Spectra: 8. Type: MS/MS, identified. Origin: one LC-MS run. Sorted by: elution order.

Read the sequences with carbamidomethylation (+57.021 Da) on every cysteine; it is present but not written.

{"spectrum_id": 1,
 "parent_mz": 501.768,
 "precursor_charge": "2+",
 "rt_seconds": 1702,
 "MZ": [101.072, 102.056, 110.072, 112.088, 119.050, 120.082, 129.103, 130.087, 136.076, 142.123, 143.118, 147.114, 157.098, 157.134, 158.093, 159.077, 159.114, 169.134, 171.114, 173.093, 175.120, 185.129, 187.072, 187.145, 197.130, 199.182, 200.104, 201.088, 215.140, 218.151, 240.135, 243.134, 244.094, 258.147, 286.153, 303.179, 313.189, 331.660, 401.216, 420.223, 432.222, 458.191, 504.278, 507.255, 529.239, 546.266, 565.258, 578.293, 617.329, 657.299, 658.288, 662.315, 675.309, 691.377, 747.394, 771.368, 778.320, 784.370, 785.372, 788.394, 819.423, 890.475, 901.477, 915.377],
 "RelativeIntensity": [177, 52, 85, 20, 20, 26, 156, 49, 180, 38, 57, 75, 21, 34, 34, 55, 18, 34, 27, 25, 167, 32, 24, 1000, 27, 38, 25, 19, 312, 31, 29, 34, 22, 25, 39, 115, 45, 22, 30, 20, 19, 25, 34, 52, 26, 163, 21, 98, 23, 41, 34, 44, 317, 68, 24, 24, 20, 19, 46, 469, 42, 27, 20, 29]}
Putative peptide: TLIENEQR (prob. 0.99)
Calculated monoisotopic mass: 1001.5142 Da
Matched intensity: 63%
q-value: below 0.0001
Ion assignments: immonium Q at 101.072 | immonium E at 102.056 | immonium R-NH3 at 112.088 | y(1)-NH3 at 158.093 | y(1) at 175.120 | a(2) at 187.145 | b(2)-H2O at 197.130 | b(2) at 215.140 | int. IE at 243.134 | int. EN at 244.094 | y(2)-NH3 at 286.153 | y(2) at 303.179 | y(3) at 432.222 | y(4)-NH3 at 529.239 | y(4) at 546.266 | y(5)-H2O at 657.299 | y(5)-NH3 at 658.288 | y(5) at 675.309 | y(6)-NH3 at 771.368 | y(6) at 788.394 | y(7) at 901.477

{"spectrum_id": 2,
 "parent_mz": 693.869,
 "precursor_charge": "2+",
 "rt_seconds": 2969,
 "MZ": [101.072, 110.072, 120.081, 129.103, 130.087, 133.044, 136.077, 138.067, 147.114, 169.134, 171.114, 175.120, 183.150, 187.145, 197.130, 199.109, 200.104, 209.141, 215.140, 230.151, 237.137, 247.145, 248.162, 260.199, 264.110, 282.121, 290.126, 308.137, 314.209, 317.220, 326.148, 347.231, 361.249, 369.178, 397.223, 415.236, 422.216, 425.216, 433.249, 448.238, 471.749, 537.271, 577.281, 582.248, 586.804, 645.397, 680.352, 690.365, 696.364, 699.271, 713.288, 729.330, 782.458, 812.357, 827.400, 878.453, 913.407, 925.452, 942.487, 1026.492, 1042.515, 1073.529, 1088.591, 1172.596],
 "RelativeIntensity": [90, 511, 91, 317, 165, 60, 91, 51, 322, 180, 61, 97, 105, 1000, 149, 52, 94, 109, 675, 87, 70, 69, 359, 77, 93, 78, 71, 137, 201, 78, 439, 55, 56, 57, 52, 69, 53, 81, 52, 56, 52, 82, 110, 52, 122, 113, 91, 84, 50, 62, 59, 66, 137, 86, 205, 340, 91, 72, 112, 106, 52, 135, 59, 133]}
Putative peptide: TIVMCHGNIITK (prob. 0.99)
Calculated monoisotopic mass: 1385.7159 Da
Matched intensity: 56%
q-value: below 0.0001
Ion assignments: immonium H at 110.072 | y(1)-H2O at 129.103 | y(1)-NH3 at 130.087 | immonium C(cam) at 133.044 | y(1) at 147.114 | a(2) at 187.145 | b(2)-H2O at 197.130 | b(2) at 215.140 | y(2)-H2O at 230.151 | y(2) at 248.162 | b(3) at 314.209 | y(3) at 361.249 | int. HGNI at 422.216 | y(8)++ at 471.749 | y(9)++ at 537.271 | y(10)++ at 586.804 | y(6) at 645.397 | y(7) at 782.458 | b(8) at 913.407 | y(8) at 942.487 | b(9) at 1026.492 | y(9) at 1073.529 | y(10) at 1172.596
Looks chimeric with: STHVPVGDDQSQHLELCR [z=3] - y(1) at 175.120 | b(3) at 326.148 | b(4) at 425.216 | y(3) at 448.238 | y(4) at 577.281 | y(5) at 690.365 | y(8) at 1042.515

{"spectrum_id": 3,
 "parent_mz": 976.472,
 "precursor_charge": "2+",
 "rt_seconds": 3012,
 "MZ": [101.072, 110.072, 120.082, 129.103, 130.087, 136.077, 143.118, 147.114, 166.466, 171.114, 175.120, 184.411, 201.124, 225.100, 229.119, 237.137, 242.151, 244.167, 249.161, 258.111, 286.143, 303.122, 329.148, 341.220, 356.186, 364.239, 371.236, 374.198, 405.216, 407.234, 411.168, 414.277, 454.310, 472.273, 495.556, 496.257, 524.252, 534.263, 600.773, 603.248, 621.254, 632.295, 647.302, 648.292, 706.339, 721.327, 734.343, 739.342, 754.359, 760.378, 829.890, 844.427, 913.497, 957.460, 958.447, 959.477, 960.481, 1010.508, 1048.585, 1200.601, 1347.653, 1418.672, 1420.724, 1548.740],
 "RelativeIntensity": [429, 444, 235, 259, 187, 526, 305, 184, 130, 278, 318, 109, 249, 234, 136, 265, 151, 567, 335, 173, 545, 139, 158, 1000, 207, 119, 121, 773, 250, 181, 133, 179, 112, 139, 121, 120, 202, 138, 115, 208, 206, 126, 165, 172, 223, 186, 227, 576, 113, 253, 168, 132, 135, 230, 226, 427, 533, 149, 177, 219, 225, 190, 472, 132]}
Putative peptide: YLQEAFDENSASQKPPK (prob. 0.90)
Calculated monoisotopic mass: 1950.9323 Da
Matched intensity: 33%
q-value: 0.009
Ion assignments: immonium Q at 101.072 | immonium F at 120.082 | y(1)-H2O at 129.103 | y(1)-NH3 at 130.087 | immonium Y at 136.077 | y(1) at 147.114 | y(2) at 244.167 | a(2) at 249.161 | int. QEA at 329.148 | y(3) at 341.220 | b(3) at 405.216 | b(4) at 534.263 | b(6)-H2O at 734.343 | y(15)-NH3++ at 829.890 | y(11) at 1200.601 | y(12) at 1347.653 | y(13) at 1418.672

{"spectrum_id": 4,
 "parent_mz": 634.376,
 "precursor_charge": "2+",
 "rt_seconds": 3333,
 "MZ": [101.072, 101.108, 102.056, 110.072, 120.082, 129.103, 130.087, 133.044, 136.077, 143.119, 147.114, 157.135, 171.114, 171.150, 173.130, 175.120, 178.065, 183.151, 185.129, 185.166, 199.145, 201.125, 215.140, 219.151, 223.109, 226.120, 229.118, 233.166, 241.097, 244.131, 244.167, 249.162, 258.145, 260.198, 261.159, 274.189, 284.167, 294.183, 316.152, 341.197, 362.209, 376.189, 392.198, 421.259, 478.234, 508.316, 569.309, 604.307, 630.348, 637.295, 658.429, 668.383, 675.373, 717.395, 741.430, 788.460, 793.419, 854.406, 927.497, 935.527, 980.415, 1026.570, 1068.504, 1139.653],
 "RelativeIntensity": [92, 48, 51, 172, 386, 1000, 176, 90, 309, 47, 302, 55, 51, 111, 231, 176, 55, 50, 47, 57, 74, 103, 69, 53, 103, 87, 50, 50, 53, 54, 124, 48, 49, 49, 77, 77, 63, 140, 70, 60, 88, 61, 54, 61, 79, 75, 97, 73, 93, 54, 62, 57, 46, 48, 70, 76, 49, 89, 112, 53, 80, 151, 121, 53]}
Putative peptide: KLVADNPELLR (prob. 0.90)
Calculated monoisotopic mass: 1266.7296 Da
Matched intensity: 10%
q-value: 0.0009
Ion assignments: a(1) at 101.108 | immonium E at 102.056 | y(1) at 175.120 | y(6) at 741.430 | y(8) at 927.497 | y(9) at 1026.570 | y(10) at 1139.653

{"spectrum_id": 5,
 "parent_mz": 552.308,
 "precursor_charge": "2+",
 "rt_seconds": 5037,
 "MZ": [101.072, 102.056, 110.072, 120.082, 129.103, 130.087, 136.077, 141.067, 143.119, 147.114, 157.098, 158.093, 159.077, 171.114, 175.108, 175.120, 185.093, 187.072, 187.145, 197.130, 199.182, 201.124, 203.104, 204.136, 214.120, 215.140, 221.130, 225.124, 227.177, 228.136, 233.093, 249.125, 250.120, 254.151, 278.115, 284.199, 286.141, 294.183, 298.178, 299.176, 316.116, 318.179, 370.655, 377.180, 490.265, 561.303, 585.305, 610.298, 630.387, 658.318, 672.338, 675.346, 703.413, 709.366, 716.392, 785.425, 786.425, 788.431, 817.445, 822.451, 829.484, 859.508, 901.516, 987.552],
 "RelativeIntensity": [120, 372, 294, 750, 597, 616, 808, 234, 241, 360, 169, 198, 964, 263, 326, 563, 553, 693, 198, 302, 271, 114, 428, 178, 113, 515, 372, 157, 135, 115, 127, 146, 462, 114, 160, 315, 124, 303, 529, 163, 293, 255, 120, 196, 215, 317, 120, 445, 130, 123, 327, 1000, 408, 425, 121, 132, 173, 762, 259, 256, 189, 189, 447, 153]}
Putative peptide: TTLLNALSDR (prob. 0.99)
Calculated monoisotopic mass: 1102.5982 Da
Matched intensity: 28%
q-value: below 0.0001
Ion assignments: y(1)-NH3 at 158.093 | a(2) at 175.108 | y(1) at 175.120 | b(2)-H2O at 185.093 | b(2) at 203.104 | b(3)-H2O at 298.178 | int. LNA at 299.176 | y(3) at 377.180 | y(4) at 490.265 | y(5) at 561.303 | y(6)-NH3 at 658.318 | y(6) at 675.346 | y(7) at 788.431 | y(8) at 901.516
Looks chimeric with: DAEISSGFFK [z=2] - y(1) at 147.114 | b(2) at 187.072 | y(2) at 294.183 | b(3) at 316.116 | y(5) at 585.305 | y(6) at 672.338 | y(7) at 785.425

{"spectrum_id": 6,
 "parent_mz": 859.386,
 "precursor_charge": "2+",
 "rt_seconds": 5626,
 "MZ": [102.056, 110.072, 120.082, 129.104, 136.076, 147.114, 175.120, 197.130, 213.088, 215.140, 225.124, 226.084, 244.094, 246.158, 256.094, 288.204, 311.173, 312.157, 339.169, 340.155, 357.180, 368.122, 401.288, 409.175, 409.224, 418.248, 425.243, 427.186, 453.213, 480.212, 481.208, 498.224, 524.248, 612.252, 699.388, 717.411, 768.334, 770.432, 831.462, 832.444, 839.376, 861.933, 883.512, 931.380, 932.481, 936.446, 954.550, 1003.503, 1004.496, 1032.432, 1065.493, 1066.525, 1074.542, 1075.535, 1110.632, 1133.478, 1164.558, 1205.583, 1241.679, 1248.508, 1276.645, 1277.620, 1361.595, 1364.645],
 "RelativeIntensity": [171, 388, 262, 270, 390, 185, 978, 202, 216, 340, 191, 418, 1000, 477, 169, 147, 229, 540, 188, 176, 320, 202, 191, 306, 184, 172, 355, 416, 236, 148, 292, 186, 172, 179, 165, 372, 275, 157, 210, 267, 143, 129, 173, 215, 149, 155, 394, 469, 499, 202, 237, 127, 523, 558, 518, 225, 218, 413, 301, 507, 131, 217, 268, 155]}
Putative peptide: ENIIDTTYEDDSFR (prob. 0.99)
Calculated monoisotopic mass: 1716.7479 Da
Matched intensity: 30%
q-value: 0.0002
Ion assignments: a(1) at 102.056 | immonium F at 120.082 | immonium Y at 136.076 | y(1) at 175.120 | b(2)-H2O at 226.084 | b(2) at 244.094 | b(3)-H2O at 339.169 | b(3)-NH3 at 340.155 | b(3) at 357.180 | y(3) at 409.224 | y(4) at 524.248 | y(7) at 931.380 | y(8) at 1032.432 | y(9) at 1133.478 | y(10) at 1248.508 | y(11) at 1361.595

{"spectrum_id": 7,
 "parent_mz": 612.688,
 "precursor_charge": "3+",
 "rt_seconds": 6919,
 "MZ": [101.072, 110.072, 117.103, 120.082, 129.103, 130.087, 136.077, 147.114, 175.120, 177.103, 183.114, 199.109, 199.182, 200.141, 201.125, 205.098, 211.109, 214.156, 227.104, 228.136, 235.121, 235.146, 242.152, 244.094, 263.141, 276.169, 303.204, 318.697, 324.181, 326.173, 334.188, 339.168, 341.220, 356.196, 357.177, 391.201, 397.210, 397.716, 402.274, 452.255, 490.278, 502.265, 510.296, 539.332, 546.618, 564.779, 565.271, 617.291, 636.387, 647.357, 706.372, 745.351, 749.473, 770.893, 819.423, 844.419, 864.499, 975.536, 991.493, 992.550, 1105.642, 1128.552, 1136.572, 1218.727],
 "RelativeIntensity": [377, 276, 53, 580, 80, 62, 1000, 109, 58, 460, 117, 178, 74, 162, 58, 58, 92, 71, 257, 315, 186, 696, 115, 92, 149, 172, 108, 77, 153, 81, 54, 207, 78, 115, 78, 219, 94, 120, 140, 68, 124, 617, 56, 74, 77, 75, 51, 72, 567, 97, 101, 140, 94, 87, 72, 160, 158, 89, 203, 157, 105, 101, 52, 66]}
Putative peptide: YVQVQLLQDIPHVGVK (prob. 0.99)
Calculated monoisotopic mass: 1835.0305 Da
Matched intensity: 47%
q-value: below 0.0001
Ion assignments: immonium Q at 101.072 | immonium H at 110.072 | y(1)-H2O at 129.103 | y(1)-NH3 at 130.087 | immonium Y at 136.077 | y(1) at 147.114 | a(2) at 235.146 | b(2) at 263.141 | y(3) at 303.204 | y(6)++ at 318.697 | int. DIP at 326.173 | int. PHV at 334.188 | int. VQL at 341.220 | int. QVQ at 356.196 | int. LQD at 357.177 | b(3) at 391.201 | y(4) at 402.274 | int. PHVGV at 490.278 | y(5) at 539.332 | y(6) at 636.387 | y(7) at 749.473 | y(8) at 864.499 | y(9)-NH3 at 975.536 | y(9) at 992.550 | y(10) at 1105.642 | y(11) at 1218.727

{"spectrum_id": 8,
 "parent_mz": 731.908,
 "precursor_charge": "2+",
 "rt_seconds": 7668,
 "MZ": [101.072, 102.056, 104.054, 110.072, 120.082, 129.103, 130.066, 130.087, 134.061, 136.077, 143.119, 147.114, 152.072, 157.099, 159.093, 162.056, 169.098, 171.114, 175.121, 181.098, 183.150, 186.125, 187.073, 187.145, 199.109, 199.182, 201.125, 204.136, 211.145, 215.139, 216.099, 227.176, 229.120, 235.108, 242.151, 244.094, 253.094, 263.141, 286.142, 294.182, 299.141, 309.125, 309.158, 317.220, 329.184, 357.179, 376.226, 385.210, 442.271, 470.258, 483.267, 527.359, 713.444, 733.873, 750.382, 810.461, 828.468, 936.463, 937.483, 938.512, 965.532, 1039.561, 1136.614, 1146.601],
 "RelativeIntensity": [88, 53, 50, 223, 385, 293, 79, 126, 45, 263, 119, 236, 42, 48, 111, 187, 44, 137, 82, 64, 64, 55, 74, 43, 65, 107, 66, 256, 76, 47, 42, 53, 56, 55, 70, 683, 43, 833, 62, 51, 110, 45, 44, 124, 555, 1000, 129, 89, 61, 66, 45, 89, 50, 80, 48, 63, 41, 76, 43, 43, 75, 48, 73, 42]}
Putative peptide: VGIDIHDWPLLGK (prob. 0.99)
Calculated monoisotopic mass: 1461.7980 Da
Matched intensity: 25%
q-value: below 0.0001
Ion assignments: immonium H at 110.072 | a(2) at 129.103 | y(1)-NH3 at 130.087 | y(1) at 147.114 | b(2) at 157.099 | immonium W at 159.093 | y(2)-H2O at 186.125 | y(2) at 204.136 | int. GID at 286.142 | y(3) at 317.220 | b(4) at 385.210 | y(8)++ at 483.267 | y(5) at 527.359 | y(6) at 713.444 | b(7) at 750.382 | y(7)-H2O at 810.461 | y(7) at 828.468 | b(8) at 936.463 | y(8) at 965.532 | b(10) at 1146.601

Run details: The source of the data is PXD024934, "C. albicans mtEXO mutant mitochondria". Organism(s): Candida albicans. Sample details: material: isolated mitochondria; extract: FASP trypsin digest. For digestion, trypsin was used. Note that the data were acquired on LTQ Orbitrap Elite with HCD fragmentation.